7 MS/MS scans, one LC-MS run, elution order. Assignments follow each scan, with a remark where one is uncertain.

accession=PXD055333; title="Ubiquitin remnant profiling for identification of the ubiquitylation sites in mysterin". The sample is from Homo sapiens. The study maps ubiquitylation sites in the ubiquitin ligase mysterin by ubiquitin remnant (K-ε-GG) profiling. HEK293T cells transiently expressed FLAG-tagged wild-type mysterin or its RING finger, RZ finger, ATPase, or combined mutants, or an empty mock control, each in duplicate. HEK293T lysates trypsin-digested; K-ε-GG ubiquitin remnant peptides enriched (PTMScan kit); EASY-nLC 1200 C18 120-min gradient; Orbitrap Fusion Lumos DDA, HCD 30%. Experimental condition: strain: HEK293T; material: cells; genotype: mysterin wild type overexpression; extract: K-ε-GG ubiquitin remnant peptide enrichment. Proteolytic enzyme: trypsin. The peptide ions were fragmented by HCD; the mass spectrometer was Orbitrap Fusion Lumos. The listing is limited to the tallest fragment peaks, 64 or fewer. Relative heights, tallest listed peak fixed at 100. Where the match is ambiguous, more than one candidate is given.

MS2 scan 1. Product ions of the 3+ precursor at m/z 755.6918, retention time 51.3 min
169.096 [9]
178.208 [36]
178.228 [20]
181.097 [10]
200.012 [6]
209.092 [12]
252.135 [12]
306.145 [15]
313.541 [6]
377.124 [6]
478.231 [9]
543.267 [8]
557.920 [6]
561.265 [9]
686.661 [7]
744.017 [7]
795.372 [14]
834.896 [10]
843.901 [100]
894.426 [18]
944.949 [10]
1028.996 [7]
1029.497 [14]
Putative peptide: (-17.03)-QPPATTPPFK(+114.04)THC(+57.02)QEAETK
Confidence: 0.85
Other contenders: (-17.03)-QPPATTPPFKTHC(+57.02)QEAETK(+114.04) - 0.05
Explained intensity: 65%; Organism: Homo sapiens
Explained peaks under the best match:
y13 2+	843.901
y14 2+	894.426
b3	306.145
y12 2+	795.372
y17 2+ iso1	1029.497
b2	209.092
a2	181.097
y13-H2O 2+	834.896
internal PA	169.096
b6-H2O	561.265
b5	478.231
y17 2+	1028.996

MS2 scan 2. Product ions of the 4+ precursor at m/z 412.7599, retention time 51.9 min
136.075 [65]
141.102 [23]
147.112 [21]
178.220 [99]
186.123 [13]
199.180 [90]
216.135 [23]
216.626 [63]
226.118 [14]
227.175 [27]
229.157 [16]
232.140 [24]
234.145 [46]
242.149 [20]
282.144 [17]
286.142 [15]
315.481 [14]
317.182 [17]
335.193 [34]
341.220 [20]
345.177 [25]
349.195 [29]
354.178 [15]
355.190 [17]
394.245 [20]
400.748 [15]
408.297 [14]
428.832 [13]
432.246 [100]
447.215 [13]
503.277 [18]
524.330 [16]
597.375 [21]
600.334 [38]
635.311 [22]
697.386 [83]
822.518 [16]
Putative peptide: ILQK(+114.04)LIKPPAPTSK
Confidence: 0.70
Other contenders: ILQKLIK(+114.04)PPAPTSK - 0.30
Organism: Homo sapiens
Explained peaks under the best match:
y4	432.246
a2	199.180
y7	697.386
y4 2+	216.626
y2	234.145
y6	600.334
y3	335.193
y7 2+	349.195
b2	227.175
y2-H2O	216.135
b4	597.375
y1	147.112
internal LQ	242.149
internal KPPA	394.245
y5	503.277
y3-H2O	317.182

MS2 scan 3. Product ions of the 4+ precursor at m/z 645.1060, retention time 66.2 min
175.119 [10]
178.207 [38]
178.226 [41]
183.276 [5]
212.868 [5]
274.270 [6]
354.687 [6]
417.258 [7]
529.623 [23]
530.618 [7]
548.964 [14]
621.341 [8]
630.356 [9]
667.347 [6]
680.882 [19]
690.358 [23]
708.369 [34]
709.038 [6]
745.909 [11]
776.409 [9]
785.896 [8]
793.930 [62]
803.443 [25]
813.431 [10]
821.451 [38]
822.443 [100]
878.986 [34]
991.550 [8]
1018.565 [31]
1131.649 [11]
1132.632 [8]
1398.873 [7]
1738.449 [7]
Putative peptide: HLVGVDSLIGPETQIGEKSSIK(+114.04)R
Confidence: 0.90
Other contenders: HLVGVDSLIGPETQIGEK(+114.04)SSIKR - 0.10
Explained intensity: 72%; Organism: Homo sapiens
Explained peaks under the best match:
y14 2+	822.443
y13 2+	793.930
b8	821.451
b7	708.369
y15 2+	878.986
y8	1018.565
b8-H2O	803.443
b7-H2O	690.358
y13 3+	529.623
y11 2+	680.882
y9	1131.649
y14-H2O 2+	813.431
y1	175.119
y10 2+	630.356
b6	621.341
b10	991.550
y2	417.258
b7 2+	354.687

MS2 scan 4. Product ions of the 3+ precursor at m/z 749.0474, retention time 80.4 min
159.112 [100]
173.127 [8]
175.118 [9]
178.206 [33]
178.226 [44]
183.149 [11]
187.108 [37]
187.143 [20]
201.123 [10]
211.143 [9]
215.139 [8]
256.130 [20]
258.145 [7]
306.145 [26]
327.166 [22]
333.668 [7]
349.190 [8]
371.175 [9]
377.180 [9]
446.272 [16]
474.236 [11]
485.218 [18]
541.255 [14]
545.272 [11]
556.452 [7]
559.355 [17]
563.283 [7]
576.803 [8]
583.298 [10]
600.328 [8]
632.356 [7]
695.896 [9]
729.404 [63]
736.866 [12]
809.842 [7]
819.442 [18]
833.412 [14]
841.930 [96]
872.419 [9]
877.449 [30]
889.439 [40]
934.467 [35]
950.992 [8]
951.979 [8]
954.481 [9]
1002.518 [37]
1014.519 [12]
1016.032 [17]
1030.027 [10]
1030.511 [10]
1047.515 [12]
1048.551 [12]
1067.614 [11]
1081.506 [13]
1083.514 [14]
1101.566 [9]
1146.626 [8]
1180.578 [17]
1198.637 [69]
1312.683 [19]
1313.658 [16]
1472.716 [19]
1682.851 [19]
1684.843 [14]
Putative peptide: SVSAFAPIC(+57.02)NPVLC(+57.02)PWGK(+114.04)K
Confidence: 0.98
Explained intensity: 63%; Organism: Homo sapiens
Explained peaks:
a2	159.112
y13 2+	841.930
y9	1198.637
y5	729.404
y6	889.439
y7	1002.518
b2	187.108
y14 2+	877.449
internal SAF	306.145
b4-H2O	327.166
b3-H2O	256.130
y10	1312.683
y13	1682.851
y11	1472.716
internal PIC(+57.02)N	485.218
y3	446.272
y13-NH3 2+	833.412
y11 2+	736.866
internal PI-CO	183.149
b6-H2O	545.272
b5-H2O	474.236
y17 2+	1030.027
internal PWGK(+114.04)	583.298
internal SAFA	377.180
internal PI	211.143
internal PIC(+57.02)	371.175
y6-NH3	872.419
y15 2+	950.992
y4	632.356
internal VSA	258.145
b6	563.283

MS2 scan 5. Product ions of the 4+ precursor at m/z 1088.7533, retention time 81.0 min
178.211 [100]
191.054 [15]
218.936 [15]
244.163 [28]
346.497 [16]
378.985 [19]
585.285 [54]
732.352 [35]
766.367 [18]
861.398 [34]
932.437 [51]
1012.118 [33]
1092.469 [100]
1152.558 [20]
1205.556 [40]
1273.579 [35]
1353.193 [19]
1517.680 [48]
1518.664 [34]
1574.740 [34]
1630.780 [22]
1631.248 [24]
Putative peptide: SDGTETSTNLHQK(+114.04)LYYHVLGTDQSEDILC(+57.02)AEFPDEPK
Confidence: 0.60
Explained peaks:
y9	1092.469
y5	585.285
y8	932.437
b26 2+	1517.680
y10	1205.556
y6	732.352
y22-NH3 2+	1273.579
y7	861.398
b26 3+	1012.118
y2	244.163
b28 2+	1630.780

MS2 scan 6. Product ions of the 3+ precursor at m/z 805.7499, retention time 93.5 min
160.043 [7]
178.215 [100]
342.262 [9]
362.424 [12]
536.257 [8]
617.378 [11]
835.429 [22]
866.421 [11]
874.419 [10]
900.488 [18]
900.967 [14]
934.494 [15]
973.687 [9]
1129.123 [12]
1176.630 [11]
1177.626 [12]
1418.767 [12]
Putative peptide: C(+57.02)PSVATPGQVK(+114.04)ELVEAELFAR
Confidence: 0.90
Explained intensity: 31%; Organism: Homo sapiens
Explained peaks:
y7	835.429
y15 2+	900.488
y8	934.494
y10 iso1	1177.626
y11	1418.767
y10	1176.630

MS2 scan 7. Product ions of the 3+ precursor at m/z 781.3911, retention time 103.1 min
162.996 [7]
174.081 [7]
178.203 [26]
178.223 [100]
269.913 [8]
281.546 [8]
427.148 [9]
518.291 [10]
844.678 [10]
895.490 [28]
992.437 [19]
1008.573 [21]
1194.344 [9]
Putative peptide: DNPAEYASLMEILYTLK(+114.04)EK
Confidence: 0.55
Explained peaks:
y6	895.490
y7	1008.573
y3	518.291